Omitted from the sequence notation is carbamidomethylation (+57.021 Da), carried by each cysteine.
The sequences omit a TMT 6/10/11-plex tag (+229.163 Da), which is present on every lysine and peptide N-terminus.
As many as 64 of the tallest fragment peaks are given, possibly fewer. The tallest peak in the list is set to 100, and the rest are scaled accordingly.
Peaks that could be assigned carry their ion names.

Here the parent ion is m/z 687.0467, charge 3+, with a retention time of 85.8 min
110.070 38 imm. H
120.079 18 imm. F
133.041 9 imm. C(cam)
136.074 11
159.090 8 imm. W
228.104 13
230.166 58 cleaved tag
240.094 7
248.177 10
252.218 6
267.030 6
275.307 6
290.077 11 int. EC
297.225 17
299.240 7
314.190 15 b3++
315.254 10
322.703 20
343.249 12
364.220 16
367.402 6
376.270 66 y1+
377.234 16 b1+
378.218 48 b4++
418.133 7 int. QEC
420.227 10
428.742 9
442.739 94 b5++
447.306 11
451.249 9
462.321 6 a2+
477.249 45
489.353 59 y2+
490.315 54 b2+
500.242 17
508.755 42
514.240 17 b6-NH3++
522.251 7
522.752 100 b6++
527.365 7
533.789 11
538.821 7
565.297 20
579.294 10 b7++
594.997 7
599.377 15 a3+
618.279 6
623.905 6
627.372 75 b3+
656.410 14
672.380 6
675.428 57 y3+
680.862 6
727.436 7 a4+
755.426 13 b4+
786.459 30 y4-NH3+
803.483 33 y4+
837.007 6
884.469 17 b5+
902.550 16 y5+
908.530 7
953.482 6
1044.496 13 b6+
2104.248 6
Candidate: FIHQECLVQWLK
ID confidence: near certain
Modifications: only the fixed ones
Theoretical neutral mass: 2058.1490 Da
Matched intensity: 69%
Bonds covered: 11 of 11
From protein: E3 ubiquitin-protein ligase MARCHF6 (Marchf6, Q6ZQ89)
Measured neutral mass: 2058.118 Da

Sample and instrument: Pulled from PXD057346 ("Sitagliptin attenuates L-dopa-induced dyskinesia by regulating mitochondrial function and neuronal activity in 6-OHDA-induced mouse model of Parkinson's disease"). Organism of origin: Mus musculus. Recorded for this sample: run type: fraction series; material: striatum; mixed conditions: vehicle + L-dopa and sitagliptin + L-dopa; fraction: fraction 01. The digesting enzyme was trypsin. Setup: Orbitrap Exploris 240, HCD.